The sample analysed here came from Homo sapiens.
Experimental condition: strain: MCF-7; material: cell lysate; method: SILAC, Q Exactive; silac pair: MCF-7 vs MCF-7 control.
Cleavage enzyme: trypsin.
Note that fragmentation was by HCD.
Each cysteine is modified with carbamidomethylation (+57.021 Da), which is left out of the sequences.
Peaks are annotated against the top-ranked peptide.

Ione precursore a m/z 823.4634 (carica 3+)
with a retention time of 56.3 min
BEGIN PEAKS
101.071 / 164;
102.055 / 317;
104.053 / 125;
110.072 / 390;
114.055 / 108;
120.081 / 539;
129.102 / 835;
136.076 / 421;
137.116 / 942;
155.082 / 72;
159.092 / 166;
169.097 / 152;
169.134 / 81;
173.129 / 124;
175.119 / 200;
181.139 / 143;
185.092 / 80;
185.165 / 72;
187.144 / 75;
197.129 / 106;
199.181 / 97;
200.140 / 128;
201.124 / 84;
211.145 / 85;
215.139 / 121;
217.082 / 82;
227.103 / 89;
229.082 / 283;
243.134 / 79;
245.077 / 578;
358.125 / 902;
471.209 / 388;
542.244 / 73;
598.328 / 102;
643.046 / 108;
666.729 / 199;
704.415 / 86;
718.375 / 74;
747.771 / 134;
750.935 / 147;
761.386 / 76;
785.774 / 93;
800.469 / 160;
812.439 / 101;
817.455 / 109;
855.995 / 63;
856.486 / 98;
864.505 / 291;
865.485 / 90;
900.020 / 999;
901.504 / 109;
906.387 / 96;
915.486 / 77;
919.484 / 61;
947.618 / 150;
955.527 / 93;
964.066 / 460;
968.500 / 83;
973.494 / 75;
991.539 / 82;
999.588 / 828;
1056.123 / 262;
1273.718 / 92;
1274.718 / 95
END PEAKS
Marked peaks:
y1 +R 175.119
y8 947.618
y12 1273.718
y14 2+ +AR 750.935
y15 2+ +V 800.469
y16 2+ +Q 864.505
y17 2+ +A 900.020
y18 2+ +K 964.066
y19 2+ +A 999.588
y20 2+ +I 1056.123
y20 3+ 704.415
y22 3+ +DE 785.774
b1 +(+42.01)-A 114.055
b2 +D 229.082
b3 +E 358.125
b4 +I 471.209
b5 +A 542.244
b9 968.500
b11 2+ +AR 598.328
b15 2+ 761.386
y16-NH3 2+ 855.995
precursor-H2O 3+ 817.455
int(PG) 155.082
int(TI-CO) 187.144
int(TI-H2O) 197.129
int(AK) 200.140
int(TI) 215.139
int(DT) 217.082
int(EI) 243.134
int(DE) 245.077
immonium Q 101.071
immonium E 102.055
immonium F 120.081
y12 isotope 1274.718
Call: (+42.01)-ADEIAKAQVARPGGDTIFGKIIR
Conf.: 99%
Runners-up: nothing close
Modified residues: acetylation on the N-terminus
Chemical formula: C109H182N32O33
Monoisotopic mass: 2467.3547 Da
Precursor mass error: +5.5 ppm
Share of listed intensity explained: 61%